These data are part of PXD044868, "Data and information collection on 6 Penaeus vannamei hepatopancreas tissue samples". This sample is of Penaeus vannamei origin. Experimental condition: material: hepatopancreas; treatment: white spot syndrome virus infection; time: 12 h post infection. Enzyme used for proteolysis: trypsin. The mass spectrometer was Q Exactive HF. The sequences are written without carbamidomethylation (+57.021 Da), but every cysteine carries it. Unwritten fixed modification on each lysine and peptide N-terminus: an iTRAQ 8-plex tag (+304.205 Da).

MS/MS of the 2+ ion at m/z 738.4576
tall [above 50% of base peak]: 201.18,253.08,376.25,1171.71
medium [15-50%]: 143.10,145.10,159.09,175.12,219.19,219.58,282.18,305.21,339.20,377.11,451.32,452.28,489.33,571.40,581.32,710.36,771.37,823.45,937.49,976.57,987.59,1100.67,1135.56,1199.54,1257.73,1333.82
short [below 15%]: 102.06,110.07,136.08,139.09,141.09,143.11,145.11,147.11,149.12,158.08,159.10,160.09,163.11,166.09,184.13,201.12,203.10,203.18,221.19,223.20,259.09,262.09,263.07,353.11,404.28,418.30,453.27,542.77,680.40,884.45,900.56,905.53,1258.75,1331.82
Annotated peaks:
102.06	E immonium
175.12	y1
376.25	b1
489.33	b2
571.40	y5
900.56	y8
905.53	b6
976.57	b7
987.59	y9
1100.67	y10
Possible sequences:
* ALSSIEAILVR | 99%
Theoretical neutral mass: 1474.9026 Da
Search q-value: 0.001
Residues whose order the peaks leave open: S4-E6, I8-V10